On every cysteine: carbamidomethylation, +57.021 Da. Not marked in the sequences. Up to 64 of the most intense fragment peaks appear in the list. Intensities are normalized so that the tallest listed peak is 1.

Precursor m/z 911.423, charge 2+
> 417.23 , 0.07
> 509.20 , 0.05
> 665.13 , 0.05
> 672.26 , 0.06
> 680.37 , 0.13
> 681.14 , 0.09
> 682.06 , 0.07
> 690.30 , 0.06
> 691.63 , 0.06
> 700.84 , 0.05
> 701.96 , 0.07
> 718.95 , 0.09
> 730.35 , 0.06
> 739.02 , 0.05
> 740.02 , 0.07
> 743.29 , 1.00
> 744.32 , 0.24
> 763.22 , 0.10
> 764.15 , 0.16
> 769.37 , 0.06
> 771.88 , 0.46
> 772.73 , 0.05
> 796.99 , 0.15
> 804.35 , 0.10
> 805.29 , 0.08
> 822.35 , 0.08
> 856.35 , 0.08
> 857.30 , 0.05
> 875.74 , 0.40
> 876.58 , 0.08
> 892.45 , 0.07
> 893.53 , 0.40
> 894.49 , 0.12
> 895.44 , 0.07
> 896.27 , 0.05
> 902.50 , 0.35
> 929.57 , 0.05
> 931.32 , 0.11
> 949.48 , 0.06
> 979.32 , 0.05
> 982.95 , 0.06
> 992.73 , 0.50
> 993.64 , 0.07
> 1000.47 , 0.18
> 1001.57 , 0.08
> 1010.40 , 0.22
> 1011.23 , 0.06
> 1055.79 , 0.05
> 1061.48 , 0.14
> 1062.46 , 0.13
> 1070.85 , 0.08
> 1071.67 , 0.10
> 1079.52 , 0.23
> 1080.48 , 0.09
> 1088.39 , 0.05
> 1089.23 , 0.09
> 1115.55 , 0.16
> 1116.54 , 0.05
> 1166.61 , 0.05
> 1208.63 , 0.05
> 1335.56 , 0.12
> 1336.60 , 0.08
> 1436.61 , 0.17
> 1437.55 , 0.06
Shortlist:
  QTGVTGYDSGLPNDQNR (almost certain, 99%)
Modifications: none
Formula: C74H116N24O30
Monoisotopic mass: 1820.8289 Da
Share of listed intensity explained: 45%
Backbone bonds with an ion: 8 of 16
Neutral mass: 1820.831 Da
Peak labels:
> 417.23 , 0.07 "y3"
> 509.20 , 0.05 "?"
> 665.13 , 0.05 "?"
> 672.26 , 0.06 "?"
> 680.37 , 0.13 "?"
> 681.14 , 0.09 "?"
> 682.06 , 0.07 "?"
> 690.30 , 0.06 "b7-NH3"
> 691.63 , 0.06 "?"
> 700.84 , 0.05 "?"
> 701.96 , 0.07 "?"
> 718.95 , 0.09 "y13++"
> 730.35 , 0.06 "?"
> 739.02 , 0.05 "?"
> 740.02 , 0.07 "?"
> 743.29 , 1.00 "y6"
> 744.32 , 0.24 "y6 isotope"
> 763.22 , 0.10 "?"
> 764.15 , 0.16 "?"
> 769.37 , 0.06 "?"
> 771.88 , 0.46 "?"
> 772.73 , 0.05 "?"
> 796.99 , 0.15 "y15++"
> 804.35 , 0.10 "b8-H2O"
> 805.29 , 0.08 "?"
> 822.35 , 0.08 "b8"
> 856.35 , 0.08 "y7"
> 857.30 , 0.05 "y7 isotope"
> 875.74 , 0.40 "?"
> 876.58 , 0.08 "?"
> 892.45 , 0.07 "b9-NH3"
> 893.53 , 0.40 "?"
> 894.49 , 0.12 "?"
> 895.44 , 0.07 "?"
> 896.27 , 0.05 "?"
> 902.50 , 0.35 "precursor-H2O++"
> 929.57 , 0.05 "?"
> 931.32 , 0.11 "?"
> 949.48 , 0.06 "b10-NH3"
> 979.32 , 0.05 "?"
> 982.95 , 0.06 "?"
> 992.73 , 0.50 "?"
> 993.64 , 0.07 "?"
> 1000.47 , 0.18 "y9"
> 1001.57 , 0.08 "y9 isotope"
> 1010.40 , 0.22 "?"
> 1011.23 , 0.06 "?"
> 1055.79 , 0.05 "?"
> 1061.48 , 0.14 "b11-H2O"
> 1062.46 , 0.13 "?"
> 1070.85 , 0.08 "?"
> 1071.67 , 0.10 "?"
> 1079.52 , 0.23 "b11"
> 1080.48 , 0.09 "b11 isotope"
> 1088.39 , 0.05 "?"
> 1089.23 , 0.09 "?"
> 1115.55 , 0.16 "y10"
> 1116.54 , 0.05 "y10 isotope"
> 1166.61 , 0.05 "?"
> 1208.63 , 0.05 "?"
> 1335.56 , 0.12 "y12"
> 1336.60 , 0.08 "y12 isotope"
> 1436.61 , 0.17 "y13"
> 1437.55 , 0.06 "y13 isotope"

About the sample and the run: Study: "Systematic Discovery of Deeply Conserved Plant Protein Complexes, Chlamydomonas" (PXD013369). Organism of origin: Chlamydomonas reinhardtii. Recorded for this sample: run type: fraction series; strain: UTEX 2337 (cell wall-less); material: whole cells; extract: nuclear extract (CelLytic PN kit); method: size exclusion fractionation (BioSep-SEC-s4000), Orbitrap Fusion; fraction: 14. The proteins had been digested by trypsin. Low-resolution MS/MS; allow 0.5 m/z on fragment masses.